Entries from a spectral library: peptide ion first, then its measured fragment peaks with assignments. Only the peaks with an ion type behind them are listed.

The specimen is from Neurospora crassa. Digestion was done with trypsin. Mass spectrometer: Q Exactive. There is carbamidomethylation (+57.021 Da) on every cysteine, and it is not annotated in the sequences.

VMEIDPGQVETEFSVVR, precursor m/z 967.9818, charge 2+
{101.072, 8}(immonium Q)  {104.053, 9}(immonium M)  {120.081, 10}(immonium F)  {155.082, 8}(PG internal)  {175.120, 23}(y(1))  {185.093, 7}(DP-28 internal)  {186.087, 4}(GQ internal)  {203.122, 88}(a(2))
{213.088, 7}(DP internal)  {215.140, 13}(EI-28 internal)  {225.124, 16}(EI-18 internal)  {229.118, 8}(ID internal)  {231.117, 73}(b(2))  {233.095, 7}(ME-28 internal)  {243.135, 5}(EI internal)  {261.091, 33}(ME internal)
{274.189, 6}(y(2))  {283.141, 35}(PGQ internal)  {340.151, 24}(EID-18 internal)  {358.160, 7}(EID internal)  {360.160, 58}(b(3))  {374.175, 5}(MEI internal)  {382.209, 11}(PGQV internal)  {460.292, 9}(y(4))
{489.201, 11}(MEID internal)  {607.360, 20}(y(5))  {665.836, 5}(y(12)-17^2)  {674.350, 14}(y(12)^2)  {736.401, 9}(y(6))  {837.448, 35}(y(7))  {948.470, 7}(y(8)-18)  {1065.565, 33}(y(9))
{1176.584, 7}(y(10)-17)  {1193.626, 8}(y(10))  {1250.640, 19}(y(11))  {1347.693, 100}(y(12))  {1462.717, 10}(y(13))
Confidence: 0.99